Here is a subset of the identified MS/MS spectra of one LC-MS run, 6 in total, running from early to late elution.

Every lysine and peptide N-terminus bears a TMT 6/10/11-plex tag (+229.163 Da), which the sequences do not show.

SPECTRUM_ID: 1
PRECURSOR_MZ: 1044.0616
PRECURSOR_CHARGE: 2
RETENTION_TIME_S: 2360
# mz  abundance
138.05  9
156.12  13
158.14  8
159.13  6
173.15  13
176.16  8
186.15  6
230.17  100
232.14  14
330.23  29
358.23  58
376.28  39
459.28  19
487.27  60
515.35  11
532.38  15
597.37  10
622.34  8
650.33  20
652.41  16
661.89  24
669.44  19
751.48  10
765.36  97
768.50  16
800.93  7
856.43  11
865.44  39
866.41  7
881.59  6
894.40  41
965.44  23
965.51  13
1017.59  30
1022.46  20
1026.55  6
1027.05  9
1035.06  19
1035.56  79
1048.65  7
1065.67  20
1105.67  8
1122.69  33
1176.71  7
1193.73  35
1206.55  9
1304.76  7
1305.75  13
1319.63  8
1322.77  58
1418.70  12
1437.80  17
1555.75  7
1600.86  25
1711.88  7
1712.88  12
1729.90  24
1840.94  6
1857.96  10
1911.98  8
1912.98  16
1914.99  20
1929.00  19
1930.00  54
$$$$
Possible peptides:
1. QEYDEAGPSIVHRK (high)
Peak identities: 376.28 y1 | 532.38 y2 | 669.44 y3 | 768.50 y4 | 881.59 y5 | 1065.67 y7 | 1122.69 y8 | 1193.73 y9 | 597.37 y9^2 | 1322.77 y10 | 661.89 y10^2 | 1437.80 y11 | 1600.86 y12 | 800.93 y12^2 | 1729.90 y13 | 358.23 b1 | 487.27 b2 | 650.33 b3 | 765.36 b4 | 894.40 b5 | 965.44 b6 | 1022.46 b7 | 1206.55 b9 | 1319.63 b10 | 1418.70 b11 | 1555.75 b12 | 856.43 b13^2 | 515.35 y2-NH3 | 652.41 y3-NH3 | 751.48 y4-NH3 | 1048.65 y7-NH3 | 1105.67 y8-NH3 | 1176.71 y9-NH3 | 1304.76 y10-H2O | 1305.75 y10-NH3 | 1712.88 y13-NH3 | 330.23 a1 | 459.28 a2 | 622.34 a3 | 866.41 a5 | 1035.06 prec-H2O^2 | 1035.56 prec-NH3^2 | 230.17 intact tag

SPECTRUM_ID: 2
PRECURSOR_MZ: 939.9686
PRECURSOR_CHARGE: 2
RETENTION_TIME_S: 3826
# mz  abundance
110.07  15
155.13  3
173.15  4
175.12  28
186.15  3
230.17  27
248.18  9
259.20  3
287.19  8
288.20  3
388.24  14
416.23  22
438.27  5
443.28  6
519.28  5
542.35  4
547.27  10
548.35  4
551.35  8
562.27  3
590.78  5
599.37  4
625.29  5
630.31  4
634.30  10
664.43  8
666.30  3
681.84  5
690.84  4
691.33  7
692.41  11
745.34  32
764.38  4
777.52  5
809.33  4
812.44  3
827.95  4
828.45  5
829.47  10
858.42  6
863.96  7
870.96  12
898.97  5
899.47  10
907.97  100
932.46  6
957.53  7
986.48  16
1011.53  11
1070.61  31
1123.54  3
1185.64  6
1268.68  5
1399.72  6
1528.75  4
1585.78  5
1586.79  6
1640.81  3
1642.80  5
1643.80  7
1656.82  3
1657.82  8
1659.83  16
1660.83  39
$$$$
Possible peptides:
1. GEMM(+15.99)DLQHGSLFLR (high)
Peak identities: 175.12 y1 | 288.20 y2 | 548.35 y4 | 692.41 y6 | 829.47 y7 | 957.53 y8 | 1070.61 y9 | 1185.64 y10 | 287.19 b1 | 416.23 b2 | 547.27 b3 | 809.33 b5 | 666.30 b10^2 | 812.44 y7-NH3 | 1268.68 y11-CH4SO | 1399.72 y12-CH4SO | 1528.75 y13-CH4SO | 630.31 b4-CH4SO | 745.34 b5-CH4SO | 858.42 b6-CH4SO | 986.48 b7-CH4SO | 1123.54 b8-CH4SO | 259.20 a1 | 388.24 a2 | 519.28 a3 | 907.97 prec-CH4SO^2 | 110.07 H immonium | 230.17 intact tag

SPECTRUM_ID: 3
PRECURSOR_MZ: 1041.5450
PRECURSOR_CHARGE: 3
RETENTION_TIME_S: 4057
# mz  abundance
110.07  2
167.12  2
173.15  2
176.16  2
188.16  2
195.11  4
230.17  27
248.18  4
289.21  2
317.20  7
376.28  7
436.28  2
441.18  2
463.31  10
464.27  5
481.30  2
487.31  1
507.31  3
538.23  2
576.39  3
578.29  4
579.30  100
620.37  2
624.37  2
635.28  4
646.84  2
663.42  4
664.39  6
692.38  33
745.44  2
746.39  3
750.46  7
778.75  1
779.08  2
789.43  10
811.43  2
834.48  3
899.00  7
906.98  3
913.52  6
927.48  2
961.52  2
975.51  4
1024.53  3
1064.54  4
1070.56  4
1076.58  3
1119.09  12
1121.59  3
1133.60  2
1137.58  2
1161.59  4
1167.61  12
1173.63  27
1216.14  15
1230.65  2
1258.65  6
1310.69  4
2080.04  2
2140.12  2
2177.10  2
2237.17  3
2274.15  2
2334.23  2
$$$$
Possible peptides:
1. SFDIPPPPMDEKHPYYSSISK (high)
Organism: Equus caballus
Peak identities: 376.28 y1 | 463.31 y2 | 576.39 y3 | 663.42 y4 | 750.46 y5 | 913.52 y6 | 1076.58 y7 | 1173.63 y8 | 1310.69 y9 | 834.48 y10^2 | 899.00 y11^2 | 2140.12 y14 | 1070.56 y14^2 | 2237.17 y15 | 1119.09 y15^2 | 2334.23 y16 | 1167.61 y16^2 | 1216.14 y17^2 | 317.20 b1 | 464.27 b2 | 579.30 b3 | 692.38 b4 | 789.43 b5 | 906.98 b12^2 | 975.51 b13^2 | 646.84 y9-H2O^2 | 289.21 a1 | 436.28 a2 | 664.39 a4 | 167.12 int(PP-CO) | 195.11 int(PP) | 441.18 int(PPMD) | 487.31 int(EK) | 538.23 int(PPPMD) | 624.37 int(EKH) | 635.28 int(PPPPMD) | 927.48 int(PPMDEK) | 110.07 H immonium | 230.17 intact tag

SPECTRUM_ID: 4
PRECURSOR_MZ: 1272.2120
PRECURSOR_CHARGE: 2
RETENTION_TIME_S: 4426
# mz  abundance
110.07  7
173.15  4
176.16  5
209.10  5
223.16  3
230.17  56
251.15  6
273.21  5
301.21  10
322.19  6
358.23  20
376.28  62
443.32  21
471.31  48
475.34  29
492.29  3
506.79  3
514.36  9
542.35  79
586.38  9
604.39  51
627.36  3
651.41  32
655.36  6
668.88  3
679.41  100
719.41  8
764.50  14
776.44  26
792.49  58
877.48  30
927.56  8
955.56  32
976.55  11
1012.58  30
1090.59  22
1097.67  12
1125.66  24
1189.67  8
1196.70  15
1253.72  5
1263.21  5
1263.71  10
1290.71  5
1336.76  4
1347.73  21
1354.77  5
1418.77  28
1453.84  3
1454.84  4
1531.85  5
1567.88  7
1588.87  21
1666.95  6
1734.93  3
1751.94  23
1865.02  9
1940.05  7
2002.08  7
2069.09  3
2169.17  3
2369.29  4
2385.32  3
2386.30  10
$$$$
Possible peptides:
1. AGLAHLYGIAGTVNVTGDEVK (high)
Peak identities: 376.28 y1 | 475.34 y2 | 604.39 y3 | 719.41 y4 | 776.44 y5 | 877.48 y6 | 976.55 y7 | 1090.59 y8 | 1189.67 y9 | 1290.71 y10 | 1347.73 y11 | 1418.77 y12 | 1531.85 y13 | 1588.87 y14 | 1751.94 y15 | 1865.02 y16 | 2002.08 y17 | 301.21 b1 | 358.23 b2 | 471.31 b3 | 542.35 b4 | 679.41 b5 | 792.49 b6 | 955.56 b7 | 1012.58 b8 | 1125.66 b9 | 1196.70 b10 | 1253.72 b11 | 627.36 b11^2 | 1354.77 b12 | 1453.84 b13 | 1567.88 b14 | 1666.95 b15 | 1940.05 b18 | 2069.09 b19 | 586.38 y3-H2O | 2169.17 y19-NH3 | 1336.76 b12-H2O | 668.88 b12-H2O^2 | 273.21 a1 | 443.32 a3 | 514.36 a4 | 651.41 a5 | 764.50 a6 | 927.56 a7 | 1097.67 a9 | 1263.21 prec-H2O^2 | 1263.71 prec-NH3^2 | 209.10 int(AH) | 223.16 int(HL-CO) | 251.15 int(HL) | 322.19 int(LAH) | 110.07 H immonium | 230.17 intact tag | 1454.84 b13 M+1

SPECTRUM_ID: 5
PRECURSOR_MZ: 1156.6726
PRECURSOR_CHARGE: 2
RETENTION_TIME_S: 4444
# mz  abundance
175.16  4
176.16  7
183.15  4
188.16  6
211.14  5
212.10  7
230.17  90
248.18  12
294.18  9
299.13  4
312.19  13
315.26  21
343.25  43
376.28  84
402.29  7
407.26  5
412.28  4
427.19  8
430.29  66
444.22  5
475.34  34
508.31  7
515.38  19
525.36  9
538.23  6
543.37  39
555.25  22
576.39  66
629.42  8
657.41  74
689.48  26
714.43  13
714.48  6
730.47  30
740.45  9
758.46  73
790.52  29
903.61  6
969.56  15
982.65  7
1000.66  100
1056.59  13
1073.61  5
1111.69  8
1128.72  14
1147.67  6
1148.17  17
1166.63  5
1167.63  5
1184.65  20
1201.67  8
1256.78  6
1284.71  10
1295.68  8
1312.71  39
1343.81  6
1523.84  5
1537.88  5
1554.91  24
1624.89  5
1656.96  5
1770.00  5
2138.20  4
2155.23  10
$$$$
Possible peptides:
1. LSINTPNSQQPLTITVK (high)
Organism: Equus caballus
Peak identities: 376.28 y1 | 475.34 y2 | 576.39 y3 | 689.48 y4 | 790.52 y5 | 903.61 y6 | 1000.66 y7 | 1128.72 y8 | 1256.78 y9 | 1343.81 y10 | 1554.91 y12 | 1770.00 y14 | 343.25 b1 | 430.29 b2 | 543.37 b3 | 657.41 b4 | 758.46 b5 | 969.56 b7 | 1056.59 b8 | 1184.65 b9 | 1312.71 b10 | 982.65 y7-H2O | 1111.69 y8-NH3 | 1537.88 y12-NH3 | 412.28 b2-H2O | 525.36 b3-H2O | 740.45 b5-H2O | 1166.63 b9-H2O | 1167.63 b9-NH3 | 1295.68 b10-NH3 | 315.26 a1 | 402.29 a2 | 515.38 a3 | 629.42 a4 | 730.47 a5 | 1284.71 a10 | 1147.67 prec-H2O^2 | 1148.17 prec-NH3^2 | 183.15 int(PL-CO) | 211.14 int(PL) | 212.10 int(PN) | 294.18 int(PLT-H2O) | 299.13 int(PNS) | 312.19 int(PLT) | 427.19 int(NTPN) | 555.25 int(PNSQQ) | 230.17 intact tag

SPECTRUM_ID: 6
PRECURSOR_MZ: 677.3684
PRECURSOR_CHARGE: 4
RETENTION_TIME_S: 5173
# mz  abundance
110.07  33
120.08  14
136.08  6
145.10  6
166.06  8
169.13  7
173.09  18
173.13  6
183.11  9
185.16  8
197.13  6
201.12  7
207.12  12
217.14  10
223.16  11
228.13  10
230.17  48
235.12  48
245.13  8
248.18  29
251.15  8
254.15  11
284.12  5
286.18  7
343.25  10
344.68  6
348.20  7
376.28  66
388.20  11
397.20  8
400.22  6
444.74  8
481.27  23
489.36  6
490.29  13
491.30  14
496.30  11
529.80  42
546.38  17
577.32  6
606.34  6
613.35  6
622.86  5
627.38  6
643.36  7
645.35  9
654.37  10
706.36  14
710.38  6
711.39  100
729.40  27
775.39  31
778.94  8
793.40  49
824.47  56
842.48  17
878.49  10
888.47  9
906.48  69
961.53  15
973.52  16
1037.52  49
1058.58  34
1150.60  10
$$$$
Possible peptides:
1. LM(+15.99)SESLMLVTALNPHIGYDK (high)
Peak identities: 376.28 y1 | 491.30 y2 | 654.37 y3 | 711.39 y4 | 824.47 y5 | 961.53 y6 | 481.27 y6^2 | 1058.58 y7 | 529.80 y7^2 | 643.36 y9^2 | 729.40 y11^2 | 778.94 y12^2 | 343.25 b1 | 490.29 b2 | 577.32 b3 | 706.36 b4 | 793.40 b5 | 906.48 b6 | 1037.52 b7 | 1150.60 b8 | 775.39 b5-H2O | 842.48 b6-CH4SO | 888.47 b6-H2O | 973.52 b7-CH4SO | 878.49 a6 | 145.10 int(TA-CO) | 173.09 int(TA) | 173.13 int(SL-CO) | 183.11 int(SL-H2O) | 201.12 int(SL) | 207.12 int(PH-CO) | 217.14 int(LM-CO) | 223.16 int(HI-CO) | 228.13 int(LN) | 235.12 int(PH) | 245.13 int(LM) | 251.15 int(HI) | 286.18 int(TAL) | 348.20 int(PHI) | 400.22 int(TALN) | 110.07 H immonium | 136.08 Y immonium | 230.17 intact tag

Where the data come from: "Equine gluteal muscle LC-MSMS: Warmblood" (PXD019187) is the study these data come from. Sample: Equus caballus. Sample conditions: strain: Warmblood; material: gluteus medius muscle; mixed groups: myofibrillar myopathy and control horses in one TMT10 set; extract: RIPA buffer protein extract, tryptic peptides. enzyme=trypsin. The instrument used was Q Exactive HF.